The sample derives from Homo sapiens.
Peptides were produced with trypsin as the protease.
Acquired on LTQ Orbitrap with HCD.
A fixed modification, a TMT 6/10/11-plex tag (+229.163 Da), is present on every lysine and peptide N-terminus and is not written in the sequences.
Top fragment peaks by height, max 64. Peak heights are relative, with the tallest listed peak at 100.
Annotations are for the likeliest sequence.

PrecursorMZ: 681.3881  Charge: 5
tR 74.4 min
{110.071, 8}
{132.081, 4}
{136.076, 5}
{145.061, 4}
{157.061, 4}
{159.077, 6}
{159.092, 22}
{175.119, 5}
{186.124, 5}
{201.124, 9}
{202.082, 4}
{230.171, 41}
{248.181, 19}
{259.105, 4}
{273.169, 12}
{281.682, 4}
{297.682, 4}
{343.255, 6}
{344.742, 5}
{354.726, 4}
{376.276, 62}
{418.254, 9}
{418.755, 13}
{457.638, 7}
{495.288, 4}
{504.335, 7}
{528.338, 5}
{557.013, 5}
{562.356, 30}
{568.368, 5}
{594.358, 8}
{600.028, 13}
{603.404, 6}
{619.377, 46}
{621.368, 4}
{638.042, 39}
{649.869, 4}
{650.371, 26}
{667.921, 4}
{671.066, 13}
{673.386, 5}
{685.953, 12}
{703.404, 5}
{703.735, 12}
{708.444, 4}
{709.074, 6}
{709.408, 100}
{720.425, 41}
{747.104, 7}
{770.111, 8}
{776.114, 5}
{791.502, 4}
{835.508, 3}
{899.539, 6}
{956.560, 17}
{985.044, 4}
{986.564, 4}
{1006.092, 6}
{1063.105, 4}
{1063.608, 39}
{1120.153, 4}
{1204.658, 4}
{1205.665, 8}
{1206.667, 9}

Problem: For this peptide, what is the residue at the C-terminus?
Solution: Lysine (K).

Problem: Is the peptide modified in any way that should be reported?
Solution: No modifications to list.

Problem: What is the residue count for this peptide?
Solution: Length: 24 residues.

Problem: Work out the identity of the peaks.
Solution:
internal SG: 145.06
internal TG: 159.08
Imm-W: 159.09
internal IS: 201.12
internal NS: 202.08
tag ion: 230.17
internal SGGG: 259.11
y2-NH3(2+): 273.17
y2(2+): 281.68
b2(2+): 344.74
y1: 376.28
b6(3+): 457.64
b9(3+): 557.01
y2: 562.36
b10(3+): 600.03
y3: 619.38
b11(3+): 638.04
b12(3+): 671.07
b6(2+): 685.95
y4-NH3: 703.40
b13(3+): 709.41
y4: 720.43
b14(3+): 747.10
b15(3+): 776.11
b8(2+): 791.50
b10(2+): 899.54
b11(2+): 956.56
b12(2+): 1006.09
b13(2+): 1063.61
b14(2+): 1120.15

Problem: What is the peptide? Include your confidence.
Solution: KTPVKEPNSENVDISSGGGVTGWK 99%

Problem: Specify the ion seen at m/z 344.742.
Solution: m/z 344.742 is due to b2(2+), that is, the first 2 residues (KT), charge 2+.

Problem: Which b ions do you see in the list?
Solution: b2, b6, b8, b9, b10, b11, b12, b13, b14 and b15.

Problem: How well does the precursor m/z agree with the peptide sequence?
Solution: Calc. m/z 681.3866, error +2.2 ppm.

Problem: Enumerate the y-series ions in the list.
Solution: y1, y2, y3 and y4.